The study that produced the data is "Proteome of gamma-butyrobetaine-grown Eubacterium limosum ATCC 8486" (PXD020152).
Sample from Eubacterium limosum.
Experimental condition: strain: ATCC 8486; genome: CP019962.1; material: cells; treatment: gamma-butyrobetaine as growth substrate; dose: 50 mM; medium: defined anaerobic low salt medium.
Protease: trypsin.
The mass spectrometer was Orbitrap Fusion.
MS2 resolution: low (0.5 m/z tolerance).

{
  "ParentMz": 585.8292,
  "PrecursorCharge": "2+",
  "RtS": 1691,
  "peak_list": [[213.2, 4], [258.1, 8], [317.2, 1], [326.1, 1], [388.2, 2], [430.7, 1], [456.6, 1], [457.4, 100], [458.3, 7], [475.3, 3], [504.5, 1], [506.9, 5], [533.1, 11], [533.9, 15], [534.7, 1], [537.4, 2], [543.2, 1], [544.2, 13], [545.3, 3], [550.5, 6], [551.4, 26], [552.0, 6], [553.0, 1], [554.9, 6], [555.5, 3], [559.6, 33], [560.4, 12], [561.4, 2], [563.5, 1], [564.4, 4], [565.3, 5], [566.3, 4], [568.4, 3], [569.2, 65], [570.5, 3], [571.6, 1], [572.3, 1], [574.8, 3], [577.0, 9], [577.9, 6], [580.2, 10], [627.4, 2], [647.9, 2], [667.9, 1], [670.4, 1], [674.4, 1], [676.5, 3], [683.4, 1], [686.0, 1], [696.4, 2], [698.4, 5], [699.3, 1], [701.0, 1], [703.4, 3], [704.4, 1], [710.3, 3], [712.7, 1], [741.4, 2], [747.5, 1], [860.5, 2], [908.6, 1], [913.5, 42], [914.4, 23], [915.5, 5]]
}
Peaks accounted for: {"475.3": "y_5", "703.4": "y_7 +DL", "913.5": "y_9 +PI", "457.4": "y_9++", "506.9": "y_10++ +V", "258.1": "b_3 +TGV", "565.3": "b_6-H2O", "577.0": "parent-H2O++", "704.4": "y_7 isotope", "914.4": "y_9 isotope"}
Assignment: TGVPIDLSAAAR (confidence 99%)
Mods: none | Formula: C50H87N15O17 | Calculated monoisotopic mass: 1169.6404 Da | Precursor mass error: +2.9 ppm | Bond coverage: 4 of 11 | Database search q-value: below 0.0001 | Residues the ladder does not order: T1-G2, P4-I5, D6-L7, S8-R12